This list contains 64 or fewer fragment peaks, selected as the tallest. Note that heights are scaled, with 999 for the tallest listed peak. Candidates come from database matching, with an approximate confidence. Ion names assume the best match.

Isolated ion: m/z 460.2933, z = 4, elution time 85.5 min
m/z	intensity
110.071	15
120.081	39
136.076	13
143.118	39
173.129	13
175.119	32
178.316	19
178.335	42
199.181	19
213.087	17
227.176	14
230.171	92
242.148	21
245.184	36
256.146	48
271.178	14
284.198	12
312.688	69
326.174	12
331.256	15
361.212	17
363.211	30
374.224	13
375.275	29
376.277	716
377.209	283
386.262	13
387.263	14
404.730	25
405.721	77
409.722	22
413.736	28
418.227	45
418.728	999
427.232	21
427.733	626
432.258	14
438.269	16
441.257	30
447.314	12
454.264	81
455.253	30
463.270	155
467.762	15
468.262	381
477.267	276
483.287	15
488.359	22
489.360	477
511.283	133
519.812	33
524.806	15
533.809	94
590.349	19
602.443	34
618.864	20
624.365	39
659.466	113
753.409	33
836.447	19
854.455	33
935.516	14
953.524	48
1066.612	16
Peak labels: 110.071 = imm. H, 199.181 = IL-CO internal, 227.176 = IL internal, 230.171 = tag ion, 245.184 = y2 2+, 256.146 = b3 2+, 284.198 = ILG internal, 312.688 = b4 2+, 374.224 = b2, 376.277 = y1, 377.209 = b5 2+, 418.728 = b6-H2O 2+, 427.733 = b6 2+, 468.262 = b7-H2O 2+, 477.267 = b7 2+, 483.287 = a3, 489.360 = y2, 511.283 = b3, 524.806 = b8-H2O 2+, 533.809 = b8 2+, 590.349 = b9 2+, 602.443 = y3, 618.864 = b10 2+, 624.365 = b4, 659.466 = y4, 753.409 = b5, 836.447 = b6-H2O, 854.455 = b6, 935.516 = b7-H2O, 953.524 = b7, 1066.612 = b8
Candidate: [+229.1629]-SGHLETVILGLLK[+229.1629] (near certain)
Modified residues: a TMT 6/10/11-plex tag on the N-terminus and a TMT 6/10/11-plex tag on K13
Backbone bonds with an ion: 11 of 12
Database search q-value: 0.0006
Neutral mass: 1837.144 Da
Stretches of unproven order: S1-G2

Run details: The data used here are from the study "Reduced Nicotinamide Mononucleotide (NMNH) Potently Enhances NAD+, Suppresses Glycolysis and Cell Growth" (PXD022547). The sample analysed here came from Homo sapiens. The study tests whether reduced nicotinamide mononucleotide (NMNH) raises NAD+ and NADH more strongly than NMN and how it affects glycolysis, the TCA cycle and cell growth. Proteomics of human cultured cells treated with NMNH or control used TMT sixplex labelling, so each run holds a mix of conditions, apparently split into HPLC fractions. Proteolysis: trypsin. The measurements used Orbitrap Fusion Lumos as the mass spectrometer and HCD for fragmentation.